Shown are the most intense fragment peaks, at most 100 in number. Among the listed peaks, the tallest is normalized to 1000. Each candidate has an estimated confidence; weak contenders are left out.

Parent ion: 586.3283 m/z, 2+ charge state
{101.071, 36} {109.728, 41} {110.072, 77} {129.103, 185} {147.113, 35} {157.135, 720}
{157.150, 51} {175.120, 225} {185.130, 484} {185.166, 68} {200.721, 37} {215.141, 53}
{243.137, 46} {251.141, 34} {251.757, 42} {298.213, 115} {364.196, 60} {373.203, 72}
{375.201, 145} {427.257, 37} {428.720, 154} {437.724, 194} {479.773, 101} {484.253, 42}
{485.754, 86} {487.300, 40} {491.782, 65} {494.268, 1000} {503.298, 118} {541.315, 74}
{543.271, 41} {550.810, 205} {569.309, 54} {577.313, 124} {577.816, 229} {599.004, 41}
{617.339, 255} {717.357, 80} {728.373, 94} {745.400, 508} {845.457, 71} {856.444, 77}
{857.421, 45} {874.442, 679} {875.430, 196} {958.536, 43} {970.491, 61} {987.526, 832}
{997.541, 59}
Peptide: AILEQNKAER
Assignment confidence: 0.99
Molecular formula: C49H86N16O17 | Monoisotopic mass: 1170.6357 Da | Error: +5.4 ppm | Intensity explained: 80% | Bond coverage: 8 of 9 | Source protein: Putative DeoR family transcriptional regulator, stage III sporulation protein D (SAMN02745219_02071, A0A1M6HPK6) | Protein positions: 58-67 | Neutral mass: 1170.642 Da | Residues the ladder does not order: A8-E9
Fragment annotation: 175.12 = y1+, 375.20 = y3+, 503.30 = y4+, 617.34 = y5+, 745.40 = y6+, 373.20 = y6++, 874.44 = y7+, 437.72 = y7++, 987.53 = y8+, 494.27 = y8++, 550.81 = y9++, 185.13 = b2+, 298.21 = b3+, 427.26 = b4+, 997.54 = b9+, 728.37 = y6-NH3+, 364.20 = y6-H2O++, 857.42 = y7-NH3+, 428.72 = y7-H2O++, 970.49 = y8-NH3+, 485.75 = y8-NH3++, 157.14 = a2+, 577.82 = precursor-NH3++, 215.14 = internal LE-CO, 243.14 = internal LE, 101.07 = immonium Q

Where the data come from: Biological source: Desulfofundulus sp. TPOSR. The digesting enzyme was trypsin. Run on Orbitrap Exploris 480, fragmented with HCD.